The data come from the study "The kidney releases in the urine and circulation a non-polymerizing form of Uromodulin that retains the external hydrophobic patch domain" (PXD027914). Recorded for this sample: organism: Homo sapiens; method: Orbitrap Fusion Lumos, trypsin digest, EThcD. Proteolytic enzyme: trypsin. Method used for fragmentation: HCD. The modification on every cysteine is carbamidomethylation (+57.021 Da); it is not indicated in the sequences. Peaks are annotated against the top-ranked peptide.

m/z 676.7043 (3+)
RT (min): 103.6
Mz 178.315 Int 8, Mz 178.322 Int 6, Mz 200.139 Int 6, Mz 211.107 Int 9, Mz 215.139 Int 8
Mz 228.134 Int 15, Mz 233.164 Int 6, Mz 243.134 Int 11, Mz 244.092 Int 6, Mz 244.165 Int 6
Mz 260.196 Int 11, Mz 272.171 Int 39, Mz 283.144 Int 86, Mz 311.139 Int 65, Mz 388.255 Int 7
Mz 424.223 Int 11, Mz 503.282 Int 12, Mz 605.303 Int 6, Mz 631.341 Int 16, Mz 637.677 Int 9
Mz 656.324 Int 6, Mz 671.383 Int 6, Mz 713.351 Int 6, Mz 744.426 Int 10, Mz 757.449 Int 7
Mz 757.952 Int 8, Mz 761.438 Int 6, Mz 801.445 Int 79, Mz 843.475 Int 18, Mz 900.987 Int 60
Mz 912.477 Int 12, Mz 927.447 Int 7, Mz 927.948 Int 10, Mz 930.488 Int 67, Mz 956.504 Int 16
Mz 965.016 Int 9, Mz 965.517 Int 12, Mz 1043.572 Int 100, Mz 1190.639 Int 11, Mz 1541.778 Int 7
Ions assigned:
ion	m/z
a2	200.139
b2-NH3	211.107
b2	228.134
y2	260.196
y14++	757.449
y14++ isotope	757.952
y7	761.438
y16++	843.475
y17++	900.987
y18-NH3++	956.504
y18++	965.016
y18++ isotope	965.517
Best hit: VQDGDIIRVDGVTGTLELK
Probability correct: 90%
Modifications: none; Formula: C87H150N24O31; Precursor mass error: +0.6 ppm; Explained intensity: 22%; Backbone bonds with an ion: 6 of 18; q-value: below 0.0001; Neutral mass: 2027.091 Da; Order not shown by the fragments: G4-D5, I6-V12, T13-E17, L18-K19
Probable co-eluting peptide: YFLEGLQDLQK/2 at m/z 677.36, with b2 311.139, y3 388.255, b3 424.223, y4 503.282, y5 631.341, y6 744.426, y7 801.445, y8 930.488, y9 1043.572, y10 1190.639